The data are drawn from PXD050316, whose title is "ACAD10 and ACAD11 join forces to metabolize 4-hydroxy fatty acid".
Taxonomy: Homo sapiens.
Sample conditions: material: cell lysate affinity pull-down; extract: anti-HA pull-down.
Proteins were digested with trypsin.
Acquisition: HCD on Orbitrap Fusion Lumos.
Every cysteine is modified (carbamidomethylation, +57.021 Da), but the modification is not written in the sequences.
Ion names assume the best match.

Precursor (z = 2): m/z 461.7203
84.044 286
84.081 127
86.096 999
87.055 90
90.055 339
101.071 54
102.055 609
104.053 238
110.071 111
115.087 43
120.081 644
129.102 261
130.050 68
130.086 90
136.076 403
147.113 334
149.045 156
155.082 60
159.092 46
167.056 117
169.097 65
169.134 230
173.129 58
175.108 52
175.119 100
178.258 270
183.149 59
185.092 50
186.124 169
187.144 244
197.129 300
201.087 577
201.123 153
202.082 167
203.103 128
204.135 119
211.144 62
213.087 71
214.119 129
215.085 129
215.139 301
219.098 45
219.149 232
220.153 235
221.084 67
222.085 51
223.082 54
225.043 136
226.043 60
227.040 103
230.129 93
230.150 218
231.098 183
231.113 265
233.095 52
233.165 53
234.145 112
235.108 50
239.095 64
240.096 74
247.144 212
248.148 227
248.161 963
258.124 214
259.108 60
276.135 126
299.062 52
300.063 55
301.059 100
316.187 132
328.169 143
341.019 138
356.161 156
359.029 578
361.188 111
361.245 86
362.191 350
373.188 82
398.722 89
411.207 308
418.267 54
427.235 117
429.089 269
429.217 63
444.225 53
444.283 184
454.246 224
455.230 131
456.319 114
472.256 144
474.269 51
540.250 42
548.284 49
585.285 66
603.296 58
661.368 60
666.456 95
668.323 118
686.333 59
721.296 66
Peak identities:
90.055,y1
219.098,y2
276.135,b2
373.188,b3
472.256,b4
603.296,b5
201.087,y2-H2O
258.124,b2-H2O
259.108,b2-NH3
356.161,b3-NH3
454.246,b4-H2O
455.230,b4-NH3
585.285,b5-H2O
686.333,b6-H2O
101.071,a1
84.044,imm. E-H2O
102.055,imm. E
104.053,imm. M
120.081,imm. F
Top candidate: QFPVMTEA (firm)
Calculated monoisotopic mass: 921.4266 Da
Mass error: -0.6 ppm
Matched intensity: 24%
Bond coverage: 6 of 7